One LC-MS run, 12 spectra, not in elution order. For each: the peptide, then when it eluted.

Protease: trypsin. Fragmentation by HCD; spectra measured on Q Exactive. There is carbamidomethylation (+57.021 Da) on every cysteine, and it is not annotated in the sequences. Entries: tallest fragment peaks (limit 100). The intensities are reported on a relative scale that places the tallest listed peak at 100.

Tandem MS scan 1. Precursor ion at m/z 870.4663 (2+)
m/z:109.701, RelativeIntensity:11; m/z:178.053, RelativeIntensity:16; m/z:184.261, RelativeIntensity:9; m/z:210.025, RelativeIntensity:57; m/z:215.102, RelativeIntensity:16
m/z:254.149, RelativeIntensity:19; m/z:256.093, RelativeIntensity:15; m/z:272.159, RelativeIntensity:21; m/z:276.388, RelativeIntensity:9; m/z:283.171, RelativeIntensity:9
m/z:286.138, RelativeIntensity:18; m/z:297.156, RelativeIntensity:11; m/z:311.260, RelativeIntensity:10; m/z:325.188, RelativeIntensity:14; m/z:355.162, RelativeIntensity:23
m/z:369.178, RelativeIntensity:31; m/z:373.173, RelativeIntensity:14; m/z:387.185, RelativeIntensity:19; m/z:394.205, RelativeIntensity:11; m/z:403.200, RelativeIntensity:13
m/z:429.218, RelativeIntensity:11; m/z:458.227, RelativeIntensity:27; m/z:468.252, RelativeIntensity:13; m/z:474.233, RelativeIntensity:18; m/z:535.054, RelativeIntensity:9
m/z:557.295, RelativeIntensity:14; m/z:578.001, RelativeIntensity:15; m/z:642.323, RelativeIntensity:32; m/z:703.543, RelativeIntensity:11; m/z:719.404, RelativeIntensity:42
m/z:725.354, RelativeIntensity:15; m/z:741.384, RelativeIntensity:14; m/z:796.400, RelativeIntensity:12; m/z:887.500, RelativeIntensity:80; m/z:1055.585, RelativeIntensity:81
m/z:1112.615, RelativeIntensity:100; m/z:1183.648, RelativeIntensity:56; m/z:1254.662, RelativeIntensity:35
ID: VDASLAAGPAPAPYAAAVK, probability 99%
Ions assigned: y7 719.404; y9 +PA 887.500; y11 +PA 1055.585; y12 +G 1112.615; y13 +A 1183.648; y14 +A 1254.662; b2 +VD 215.102; b3 +A 286.138; b4 +S 373.173; b6 +LA 557.295; b4-H2O 355.162; b5-H2O 468.252; int(ASL-H2O) 254.149; int(ASL) 272.159; int(AAGP) 297.156; int(DASL) 387.185; int(APYA) 403.200; int(PYAAA) 474.233
RT: 45.1 min

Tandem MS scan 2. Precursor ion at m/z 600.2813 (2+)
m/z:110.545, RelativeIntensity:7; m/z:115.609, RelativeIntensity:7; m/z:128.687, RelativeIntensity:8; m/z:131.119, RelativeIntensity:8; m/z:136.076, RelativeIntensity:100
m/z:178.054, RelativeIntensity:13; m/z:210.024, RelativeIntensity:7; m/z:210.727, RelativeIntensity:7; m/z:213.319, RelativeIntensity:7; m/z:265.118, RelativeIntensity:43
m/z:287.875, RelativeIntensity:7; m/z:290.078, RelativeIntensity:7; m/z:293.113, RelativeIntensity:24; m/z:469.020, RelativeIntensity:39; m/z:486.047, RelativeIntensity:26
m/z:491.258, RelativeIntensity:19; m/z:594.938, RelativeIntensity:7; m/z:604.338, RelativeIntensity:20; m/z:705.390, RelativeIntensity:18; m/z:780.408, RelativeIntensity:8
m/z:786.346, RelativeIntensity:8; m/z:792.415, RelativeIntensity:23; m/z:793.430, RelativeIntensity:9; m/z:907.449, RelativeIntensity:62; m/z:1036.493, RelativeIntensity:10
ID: YEDSTLTTNR, probability 99%
Ions assigned: y4 491.258; y5 +L 604.338; y6 +T 705.390; y7 +S 792.415; y8 +D 907.449; y9 +E 1036.493; b2 +YE 293.113; a2 265.118; Y immonium 136.076
RT: 30.7 min

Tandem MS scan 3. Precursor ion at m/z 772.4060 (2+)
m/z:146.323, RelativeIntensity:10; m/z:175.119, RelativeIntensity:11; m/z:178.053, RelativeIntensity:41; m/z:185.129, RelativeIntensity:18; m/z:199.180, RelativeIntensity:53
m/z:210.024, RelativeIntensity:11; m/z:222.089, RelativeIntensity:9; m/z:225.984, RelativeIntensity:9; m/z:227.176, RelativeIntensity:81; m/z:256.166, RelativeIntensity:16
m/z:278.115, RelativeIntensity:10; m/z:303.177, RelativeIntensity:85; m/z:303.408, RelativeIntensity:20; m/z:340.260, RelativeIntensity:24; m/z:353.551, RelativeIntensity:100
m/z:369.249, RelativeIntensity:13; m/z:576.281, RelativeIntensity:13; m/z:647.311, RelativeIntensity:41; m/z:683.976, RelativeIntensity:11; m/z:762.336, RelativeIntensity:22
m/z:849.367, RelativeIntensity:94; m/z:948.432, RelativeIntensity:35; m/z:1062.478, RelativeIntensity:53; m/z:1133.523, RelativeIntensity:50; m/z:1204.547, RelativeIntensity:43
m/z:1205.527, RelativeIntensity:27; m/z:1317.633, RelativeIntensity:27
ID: LLLAANVSDATGDQR, probability 99%
Ions assigned: y1 +R 175.119; y2 +Q 303.177; y5 +TGD 576.281; y6 +A 647.311; y7 +D 762.336; y8 +S 849.367; y9 +V 948.432; y10 +N 1062.478; y11 +A 1133.523; y12 +A 1204.547; y13 +L 1317.633; b2 +LL 227.176; b3 +L 340.260; a2 199.180; int(LA) 185.129; int(LAA) 256.166; int(LLAA) 369.249
RT: 44.5 min

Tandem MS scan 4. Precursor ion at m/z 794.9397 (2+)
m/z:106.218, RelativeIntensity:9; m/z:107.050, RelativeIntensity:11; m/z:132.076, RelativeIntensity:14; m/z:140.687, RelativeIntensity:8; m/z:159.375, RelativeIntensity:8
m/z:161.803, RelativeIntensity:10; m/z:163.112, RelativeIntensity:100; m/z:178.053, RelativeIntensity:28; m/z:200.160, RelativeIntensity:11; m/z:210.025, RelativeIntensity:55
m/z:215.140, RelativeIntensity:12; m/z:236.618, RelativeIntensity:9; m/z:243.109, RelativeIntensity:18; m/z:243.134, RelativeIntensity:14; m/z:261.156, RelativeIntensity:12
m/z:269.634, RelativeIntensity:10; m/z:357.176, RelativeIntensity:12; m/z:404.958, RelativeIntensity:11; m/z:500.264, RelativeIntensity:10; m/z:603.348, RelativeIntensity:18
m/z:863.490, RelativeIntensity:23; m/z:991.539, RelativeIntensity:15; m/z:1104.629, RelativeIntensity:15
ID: IENQLQFLTQLNK, probability 99%
Ions assigned: y2 +NK 261.156; y5 +TQL 603.348; y7 +FL 863.490; y8 +Q 991.539; y9 +L 1104.629; b2 +IE 243.134; b3 +N 357.176; a2 215.140
RT: 53.9 min

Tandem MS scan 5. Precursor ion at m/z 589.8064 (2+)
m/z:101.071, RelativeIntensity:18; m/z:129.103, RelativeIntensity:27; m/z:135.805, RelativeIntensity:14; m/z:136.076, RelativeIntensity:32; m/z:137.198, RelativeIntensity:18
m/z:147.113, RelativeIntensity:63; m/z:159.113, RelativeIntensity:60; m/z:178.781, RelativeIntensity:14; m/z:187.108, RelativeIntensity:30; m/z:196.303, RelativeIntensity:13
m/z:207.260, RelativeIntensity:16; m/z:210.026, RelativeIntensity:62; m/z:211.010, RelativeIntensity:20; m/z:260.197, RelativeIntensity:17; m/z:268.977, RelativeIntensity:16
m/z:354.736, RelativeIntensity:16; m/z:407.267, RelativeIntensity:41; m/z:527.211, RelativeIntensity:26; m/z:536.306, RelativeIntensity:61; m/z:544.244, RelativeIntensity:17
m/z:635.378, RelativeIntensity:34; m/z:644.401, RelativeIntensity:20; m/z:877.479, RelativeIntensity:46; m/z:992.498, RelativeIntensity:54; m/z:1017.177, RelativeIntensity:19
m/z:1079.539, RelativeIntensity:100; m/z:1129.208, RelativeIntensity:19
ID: VSDNQVEFLK, probability 99%
Ions assigned: y1 +K 147.113; y2 +L 260.197; y3 +F 407.267; y4 +E 536.306; y5 +V 635.378; y7 +NQ 877.479; y8 +D 992.498; y9 +S 1079.539; b2 +VS 187.108; y1-H2O 129.103; b5-NH3 527.211; a2 159.113; Q immonium 101.071
RT: 41.5 min

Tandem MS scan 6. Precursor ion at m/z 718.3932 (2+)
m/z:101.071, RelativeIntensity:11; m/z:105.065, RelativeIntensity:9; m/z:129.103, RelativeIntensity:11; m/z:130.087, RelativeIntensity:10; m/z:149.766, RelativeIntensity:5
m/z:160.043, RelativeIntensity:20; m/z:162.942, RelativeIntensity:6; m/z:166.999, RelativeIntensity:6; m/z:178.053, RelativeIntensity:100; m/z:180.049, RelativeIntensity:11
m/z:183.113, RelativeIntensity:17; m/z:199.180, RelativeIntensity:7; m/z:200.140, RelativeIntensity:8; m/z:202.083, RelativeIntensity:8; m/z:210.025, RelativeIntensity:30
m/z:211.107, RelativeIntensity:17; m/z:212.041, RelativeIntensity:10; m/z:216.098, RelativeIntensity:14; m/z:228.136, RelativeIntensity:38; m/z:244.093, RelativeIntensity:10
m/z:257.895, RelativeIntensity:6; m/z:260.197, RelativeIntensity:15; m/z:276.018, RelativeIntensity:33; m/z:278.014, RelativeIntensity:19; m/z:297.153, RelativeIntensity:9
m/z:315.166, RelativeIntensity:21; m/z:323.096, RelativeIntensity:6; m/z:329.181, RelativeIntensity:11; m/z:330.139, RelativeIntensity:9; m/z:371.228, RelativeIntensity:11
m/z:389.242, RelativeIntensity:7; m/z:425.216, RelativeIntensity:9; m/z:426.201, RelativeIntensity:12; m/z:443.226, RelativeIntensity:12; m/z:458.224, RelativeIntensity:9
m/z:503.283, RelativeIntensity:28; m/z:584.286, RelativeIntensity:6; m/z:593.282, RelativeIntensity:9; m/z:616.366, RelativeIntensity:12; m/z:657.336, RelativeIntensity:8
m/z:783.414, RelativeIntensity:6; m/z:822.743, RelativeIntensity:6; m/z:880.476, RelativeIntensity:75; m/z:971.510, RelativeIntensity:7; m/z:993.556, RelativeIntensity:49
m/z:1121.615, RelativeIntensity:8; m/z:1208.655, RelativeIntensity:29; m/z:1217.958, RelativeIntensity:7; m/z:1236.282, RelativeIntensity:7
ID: LNSQLYTINELK, probability 99%
Ions assigned: y2 +LK 260.197; y3 +E 389.242; y4 +N 503.283; y5 +I 616.366; y7 +YT 880.476; y8 +L 993.556; y9 +Q 1121.615; y10 +S 1208.655; b2 +LN 228.136; b3 +S 315.166; b4 +Q 443.226; y1-H2O 129.103; y1-NH3 130.087; y3-H2O 371.228; b2-NH3 211.107; b3-H2O 297.153; b4-H2O 425.216; b4-NH3 426.201; a2 200.140; int(NS) 202.083; int(SQ) 216.098; int(NE) 244.093; int(SQL) 329.181; int(NSQ) 330.139; int(TINE) 458.224; Q immonium 101.071
RT: 46.3 min

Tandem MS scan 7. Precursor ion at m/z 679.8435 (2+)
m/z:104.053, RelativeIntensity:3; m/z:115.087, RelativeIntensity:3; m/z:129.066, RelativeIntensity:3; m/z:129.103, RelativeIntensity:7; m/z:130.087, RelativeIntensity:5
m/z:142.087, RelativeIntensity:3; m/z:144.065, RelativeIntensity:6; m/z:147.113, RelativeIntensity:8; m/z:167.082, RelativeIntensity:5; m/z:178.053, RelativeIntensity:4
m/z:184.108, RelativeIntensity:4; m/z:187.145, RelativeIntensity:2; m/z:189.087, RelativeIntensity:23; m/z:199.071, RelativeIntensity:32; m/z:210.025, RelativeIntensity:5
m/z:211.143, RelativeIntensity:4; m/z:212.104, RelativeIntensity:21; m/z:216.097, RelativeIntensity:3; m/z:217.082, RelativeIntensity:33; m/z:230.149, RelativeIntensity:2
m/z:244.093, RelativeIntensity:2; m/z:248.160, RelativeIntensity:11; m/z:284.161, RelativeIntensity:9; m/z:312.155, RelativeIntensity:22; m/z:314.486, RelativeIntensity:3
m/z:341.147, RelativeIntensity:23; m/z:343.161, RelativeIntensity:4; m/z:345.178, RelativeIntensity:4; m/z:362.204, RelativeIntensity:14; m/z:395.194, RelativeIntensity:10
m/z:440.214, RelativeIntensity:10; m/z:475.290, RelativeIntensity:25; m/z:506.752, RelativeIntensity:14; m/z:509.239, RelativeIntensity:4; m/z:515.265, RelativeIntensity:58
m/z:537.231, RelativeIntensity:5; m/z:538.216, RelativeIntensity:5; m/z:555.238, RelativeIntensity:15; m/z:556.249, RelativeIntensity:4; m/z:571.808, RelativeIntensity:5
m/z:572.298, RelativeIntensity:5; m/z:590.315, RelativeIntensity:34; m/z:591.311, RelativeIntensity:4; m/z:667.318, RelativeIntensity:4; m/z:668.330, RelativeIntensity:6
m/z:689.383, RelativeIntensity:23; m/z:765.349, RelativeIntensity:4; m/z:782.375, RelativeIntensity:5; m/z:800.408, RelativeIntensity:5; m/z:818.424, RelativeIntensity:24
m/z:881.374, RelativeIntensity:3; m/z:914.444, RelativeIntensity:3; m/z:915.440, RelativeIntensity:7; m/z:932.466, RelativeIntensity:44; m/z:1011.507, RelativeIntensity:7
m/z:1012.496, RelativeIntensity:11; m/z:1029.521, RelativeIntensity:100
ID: DTLPNEVDLNTK, probability 99%
Ions assigned: y1 +K 147.113; y2 +T 248.160; y3 +N 362.204; y4 +L 475.290; y5 +D 590.315; y6 +V 689.383; y7 +E 818.424; y8 +N 932.466; y9 +P 1029.521; y9 2+ 515.265; y10 2+ +L 571.808; b2 +DT 217.082; y1-H2O 129.103; y1-NH3 130.087; y2-H2O 230.149; y3-NH3 345.178; y5-H2O 572.298; y7-H2O 800.408; y8-NH3 915.440; y9-H2O 1011.507; y9-NH3 1012.496; y9-NH3 2+ 506.752; b2-H2O 199.071; b3-H2O 312.155; a2 189.087; int(PN-CO) 184.108; int(LP) 211.143; int(PN) 212.104; int(NT) 216.097; int(NE) 244.093; int(PNE) 341.147; int(NEV) 343.161; int(PNEV) 440.214; int(PNEVD) 555.238; int(PNEVDL) 668.330
RT: 42.7 min

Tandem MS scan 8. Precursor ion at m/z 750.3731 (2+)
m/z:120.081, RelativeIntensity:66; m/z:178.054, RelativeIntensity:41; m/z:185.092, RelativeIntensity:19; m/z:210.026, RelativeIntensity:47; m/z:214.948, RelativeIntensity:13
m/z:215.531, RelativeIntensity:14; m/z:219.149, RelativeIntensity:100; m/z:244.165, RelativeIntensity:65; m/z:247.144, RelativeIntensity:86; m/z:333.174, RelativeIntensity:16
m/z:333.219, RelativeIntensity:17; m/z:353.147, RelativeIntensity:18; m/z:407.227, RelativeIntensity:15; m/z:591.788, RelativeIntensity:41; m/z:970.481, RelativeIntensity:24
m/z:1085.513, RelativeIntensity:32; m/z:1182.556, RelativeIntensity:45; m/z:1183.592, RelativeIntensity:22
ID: VFAPDGTYELYPK, probability 99%
Ions assigned: y2 +PK 244.165; y3 +Y 407.227; y8 970.481; y9 +D 1085.513; y10 +P 1182.556; y10 2+ 591.788; b2 +VF 247.144; a2 219.149; F immonium 120.081
RT: 48.3 min

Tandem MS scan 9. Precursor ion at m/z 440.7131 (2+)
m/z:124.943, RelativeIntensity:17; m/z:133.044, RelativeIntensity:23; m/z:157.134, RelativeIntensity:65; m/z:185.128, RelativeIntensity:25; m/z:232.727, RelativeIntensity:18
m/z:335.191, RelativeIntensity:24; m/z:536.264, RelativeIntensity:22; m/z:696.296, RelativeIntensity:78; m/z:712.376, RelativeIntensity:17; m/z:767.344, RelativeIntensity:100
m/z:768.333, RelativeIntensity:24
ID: LACNSTSK, probability 99%
Ions assigned: y3 +TSK 335.191; y5 +NS 536.264; y6 +C 696.296; y7 +A 767.344; b2 +LA 185.128; a2 157.134; C(cam) immonium 133.044
RT: 23.6 min

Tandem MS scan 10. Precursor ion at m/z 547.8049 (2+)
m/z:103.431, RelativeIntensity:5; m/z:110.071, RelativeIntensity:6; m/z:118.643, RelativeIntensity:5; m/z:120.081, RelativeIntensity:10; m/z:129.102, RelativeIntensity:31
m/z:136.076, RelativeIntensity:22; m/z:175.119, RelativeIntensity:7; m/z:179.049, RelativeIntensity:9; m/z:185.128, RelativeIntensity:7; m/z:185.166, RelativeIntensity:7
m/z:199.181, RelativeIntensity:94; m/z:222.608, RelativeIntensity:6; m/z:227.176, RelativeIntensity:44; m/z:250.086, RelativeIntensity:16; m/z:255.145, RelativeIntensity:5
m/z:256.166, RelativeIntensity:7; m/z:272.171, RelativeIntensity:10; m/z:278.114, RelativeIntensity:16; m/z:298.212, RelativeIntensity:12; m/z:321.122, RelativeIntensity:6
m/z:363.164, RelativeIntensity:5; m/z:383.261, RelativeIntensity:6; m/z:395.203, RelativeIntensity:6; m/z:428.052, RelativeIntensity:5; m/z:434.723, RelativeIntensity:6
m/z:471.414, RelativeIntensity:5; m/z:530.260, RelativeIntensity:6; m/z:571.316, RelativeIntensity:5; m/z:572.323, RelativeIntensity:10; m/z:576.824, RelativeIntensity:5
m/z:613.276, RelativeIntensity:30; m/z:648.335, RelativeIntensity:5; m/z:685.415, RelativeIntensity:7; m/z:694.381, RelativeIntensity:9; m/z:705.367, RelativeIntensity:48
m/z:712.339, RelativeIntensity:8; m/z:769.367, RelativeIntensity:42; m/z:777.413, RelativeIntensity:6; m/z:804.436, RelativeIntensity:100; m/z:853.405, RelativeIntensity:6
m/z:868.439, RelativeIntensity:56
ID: IIVGVAM[+15.9949]YGR, probability 99%
Ions assigned: y1 +R 175.119; y3 +YG 395.203; y5 +AM[+15.9949] 613.276; y6 +V 712.339; y7 +G 769.367; y8 +V 868.439; y8 2+ 434.723; b2 +II 227.176; b4 +VG 383.261; y7-CH4SO 705.367; y8-CH4SO 804.436; a2 199.181; int(VGV) 256.166; Y immonium 136.076
RT: 41.3 min

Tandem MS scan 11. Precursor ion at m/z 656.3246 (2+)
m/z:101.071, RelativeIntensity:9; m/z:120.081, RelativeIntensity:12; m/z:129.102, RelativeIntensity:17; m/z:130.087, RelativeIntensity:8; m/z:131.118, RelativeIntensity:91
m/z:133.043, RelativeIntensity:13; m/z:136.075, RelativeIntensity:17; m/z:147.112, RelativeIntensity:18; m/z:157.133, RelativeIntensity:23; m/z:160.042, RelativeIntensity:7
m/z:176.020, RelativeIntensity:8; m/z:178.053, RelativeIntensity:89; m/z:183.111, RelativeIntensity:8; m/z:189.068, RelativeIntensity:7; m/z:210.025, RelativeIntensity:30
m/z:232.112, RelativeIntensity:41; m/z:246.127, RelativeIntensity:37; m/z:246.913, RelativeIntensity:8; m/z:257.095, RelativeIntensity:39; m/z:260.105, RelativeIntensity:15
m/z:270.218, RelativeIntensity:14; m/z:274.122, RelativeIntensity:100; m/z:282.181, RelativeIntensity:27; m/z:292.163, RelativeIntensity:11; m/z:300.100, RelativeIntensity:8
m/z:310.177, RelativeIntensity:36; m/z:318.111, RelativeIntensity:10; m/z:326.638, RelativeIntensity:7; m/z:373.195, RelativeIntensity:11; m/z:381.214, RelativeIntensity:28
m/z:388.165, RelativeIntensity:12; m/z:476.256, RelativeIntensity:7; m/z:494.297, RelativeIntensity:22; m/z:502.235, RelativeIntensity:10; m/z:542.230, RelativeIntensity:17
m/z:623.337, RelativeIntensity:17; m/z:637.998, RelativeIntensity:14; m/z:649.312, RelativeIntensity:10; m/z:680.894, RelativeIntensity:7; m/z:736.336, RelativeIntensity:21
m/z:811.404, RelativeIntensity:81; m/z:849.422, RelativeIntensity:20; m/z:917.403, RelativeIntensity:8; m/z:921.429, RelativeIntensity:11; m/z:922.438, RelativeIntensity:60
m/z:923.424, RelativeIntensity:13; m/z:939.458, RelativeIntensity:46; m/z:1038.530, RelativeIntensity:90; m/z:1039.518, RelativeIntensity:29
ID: LCVQGMELAYK, probability 99%
Ions assigned: y1 +K 147.112; y2 +Y 310.177; y3 +A 381.214; y4 +L 494.297; y5 +E 623.337; y7 +GM 811.404; y8 +Q 939.458; y9 +V 1038.530; b2 +LC 274.122; b3 +V 373.195; y1-H2O 129.102; y1-NH3 130.087; y2-H2O 292.163; y8-NH3 922.438; a2 246.127; int(GM) 189.068; int(CV-CO) 232.112; int(CV) 260.105; int(GME-H2O) 300.100; int(GME) 318.111; int(CVQ) 388.165; Q immonium 101.071; C(cam) immonium 133.043; Y immonium 136.075
RT: 46.6 min

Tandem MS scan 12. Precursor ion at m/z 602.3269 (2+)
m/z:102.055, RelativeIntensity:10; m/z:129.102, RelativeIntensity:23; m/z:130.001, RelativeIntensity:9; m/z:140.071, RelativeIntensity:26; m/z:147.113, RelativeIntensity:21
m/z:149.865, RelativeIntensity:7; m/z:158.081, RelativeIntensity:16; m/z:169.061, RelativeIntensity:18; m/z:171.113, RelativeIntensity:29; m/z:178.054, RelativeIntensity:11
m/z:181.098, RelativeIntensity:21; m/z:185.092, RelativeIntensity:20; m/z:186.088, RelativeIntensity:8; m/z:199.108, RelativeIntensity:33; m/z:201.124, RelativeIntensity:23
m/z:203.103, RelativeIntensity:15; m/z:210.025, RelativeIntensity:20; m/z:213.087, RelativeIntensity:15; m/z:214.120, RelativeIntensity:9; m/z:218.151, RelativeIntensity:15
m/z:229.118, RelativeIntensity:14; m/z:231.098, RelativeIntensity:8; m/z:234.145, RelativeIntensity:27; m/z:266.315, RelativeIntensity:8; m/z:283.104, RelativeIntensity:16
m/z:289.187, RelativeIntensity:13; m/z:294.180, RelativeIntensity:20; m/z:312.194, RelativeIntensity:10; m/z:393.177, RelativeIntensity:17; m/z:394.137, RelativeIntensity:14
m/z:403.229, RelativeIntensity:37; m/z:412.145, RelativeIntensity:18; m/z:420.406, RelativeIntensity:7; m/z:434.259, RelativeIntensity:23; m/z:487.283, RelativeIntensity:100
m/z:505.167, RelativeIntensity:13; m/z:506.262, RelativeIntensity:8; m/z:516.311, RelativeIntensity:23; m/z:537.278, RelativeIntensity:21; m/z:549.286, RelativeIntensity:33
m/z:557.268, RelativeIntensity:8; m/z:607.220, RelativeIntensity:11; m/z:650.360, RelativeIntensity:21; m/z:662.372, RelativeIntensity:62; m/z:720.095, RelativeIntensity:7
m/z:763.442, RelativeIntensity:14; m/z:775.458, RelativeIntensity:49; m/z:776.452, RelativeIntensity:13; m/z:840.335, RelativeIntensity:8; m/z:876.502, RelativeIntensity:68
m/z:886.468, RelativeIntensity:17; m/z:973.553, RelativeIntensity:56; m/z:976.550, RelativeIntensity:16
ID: ETPTLLDSISK, probability 99%
Ions assigned: y1 +K 147.113; y2 +S 234.145; y4 +SI 434.259; y5 +D 549.286; y6 +L 662.372; y7 +L 775.458; y8 +T 876.502; y9 +P 973.553; y9 2+ 487.283; b2 +ET 231.098; y1-H2O 129.102; b2-H2O 213.087; a1 102.055; a2 203.103; int(TP-CO) 171.113; int(TP-H2O) 181.098; int(TP) 199.108; int(SI) 201.124; int(LD) 229.118; int(PTL-H2O) 294.180; int(PTL) 312.194
RT: 47.8 min